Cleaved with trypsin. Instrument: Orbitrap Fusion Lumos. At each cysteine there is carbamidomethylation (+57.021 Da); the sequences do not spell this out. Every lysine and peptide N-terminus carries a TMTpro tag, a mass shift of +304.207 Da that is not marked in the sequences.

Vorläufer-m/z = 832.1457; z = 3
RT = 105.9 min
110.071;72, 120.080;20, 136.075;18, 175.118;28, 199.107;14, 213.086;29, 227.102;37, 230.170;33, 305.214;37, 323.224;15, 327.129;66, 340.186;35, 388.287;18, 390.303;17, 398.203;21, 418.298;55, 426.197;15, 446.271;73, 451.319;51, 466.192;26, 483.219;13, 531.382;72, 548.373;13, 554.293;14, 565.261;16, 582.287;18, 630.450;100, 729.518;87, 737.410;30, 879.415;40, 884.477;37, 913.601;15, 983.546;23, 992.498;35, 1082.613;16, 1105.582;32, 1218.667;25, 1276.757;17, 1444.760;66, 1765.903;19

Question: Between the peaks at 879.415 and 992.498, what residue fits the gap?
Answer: They sit 113.083 apart, and that matches leucine or isoleucine (L/I) (residue mass 113.084).

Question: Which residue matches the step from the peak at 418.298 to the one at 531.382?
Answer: The match is leucine or isoleucine (L/I): gap 113.084, residue mass 113.084.

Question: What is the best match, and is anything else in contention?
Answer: ILVVPSHPELLLSSSGDGTLR
Estimated confidence: 0.99

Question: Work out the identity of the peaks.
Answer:
| m/z | ion |
|---|---|
| 110.07 | imm(H) |
| 175.12 | y1 |
| 199.11 | PE-CO internal |
| 227.10 | PE internal |
| 305.21 | cleaved tag |
| 340.19 | PEL internal |
| 390.30 | a1 |
| 418.30 | b1 |
| 446.27 | y4 |
| 531.38 | b2 |
| 630.45 | b3 |
| 729.52 | b4 |
| 879.42 | y9 |
| 913.60 | b6 |
| 992.50 | y10 |
| 1105.58 | y11 |
| 1218.67 | y12 |
| 1276.76 | b9 |
| 1444.76 | y14 |
| 1765.90 | y17 |

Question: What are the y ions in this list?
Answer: y1, y4, y9, y10, y11, y12, y14 and y17.

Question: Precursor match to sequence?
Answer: Referenced to the computed m/z of 832.1449, the error is +1.0 ppm.

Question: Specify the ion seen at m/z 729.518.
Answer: It is b4 at m/z 729.518: the first 4 residues (ILVV), charge 1+.

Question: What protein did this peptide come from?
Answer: tRNA (guanine-N(7)-)-methyltransferase non-catalytic subunit WDR4 (Wdr4, Q9EP82), residues 196 to 216.